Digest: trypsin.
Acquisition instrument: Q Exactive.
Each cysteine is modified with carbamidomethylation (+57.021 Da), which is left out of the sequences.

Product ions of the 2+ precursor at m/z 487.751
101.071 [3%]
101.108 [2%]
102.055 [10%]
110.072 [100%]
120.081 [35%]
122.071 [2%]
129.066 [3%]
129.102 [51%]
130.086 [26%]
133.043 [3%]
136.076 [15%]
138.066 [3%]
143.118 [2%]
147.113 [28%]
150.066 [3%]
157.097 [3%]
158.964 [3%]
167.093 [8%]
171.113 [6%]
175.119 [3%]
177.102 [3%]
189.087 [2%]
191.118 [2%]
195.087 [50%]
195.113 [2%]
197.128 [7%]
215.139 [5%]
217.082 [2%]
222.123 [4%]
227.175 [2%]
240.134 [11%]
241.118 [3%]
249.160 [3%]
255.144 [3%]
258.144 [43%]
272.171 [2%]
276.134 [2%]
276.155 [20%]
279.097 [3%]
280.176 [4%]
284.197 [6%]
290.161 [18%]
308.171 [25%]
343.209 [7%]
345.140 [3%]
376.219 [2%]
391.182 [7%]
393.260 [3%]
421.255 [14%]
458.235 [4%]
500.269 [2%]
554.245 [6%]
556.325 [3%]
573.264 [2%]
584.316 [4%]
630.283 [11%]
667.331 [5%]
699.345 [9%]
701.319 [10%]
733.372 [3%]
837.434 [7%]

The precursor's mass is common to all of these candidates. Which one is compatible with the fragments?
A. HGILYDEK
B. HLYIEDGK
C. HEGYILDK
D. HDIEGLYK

(A)
The b and y ions that match come to 11 for A, 2 for B, 2 for C and 2 for D.

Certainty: high
Matched peaks: y(1) = 147.113; y(2) = 276.155; y(3) = 391.182; y(4) = 554.245; y(5) = 667.331; y(7) = 837.434; b(2) = 195.087; b(3) = 308.171; b(4) = 421.255; b(5) = 584.316; b(6) = 699.345; y(1)-H2O = 129.102; y(1)-NH3 = 130.086; y(2)-H2O = 258.144; b(3)-H2O = 290.161; a(2) = 167.093; a(3) = 280.176; a(4) = 393.260; a(5) = 556.325; int. GI-CO = 143.118; int. GI = 171.113; int. IL = 227.175; int. YD = 279.097; int. GIL = 284.197; Imm-K = 101.108; Imm-E = 102.055; Imm-H = 110.072; Imm-Y = 136.076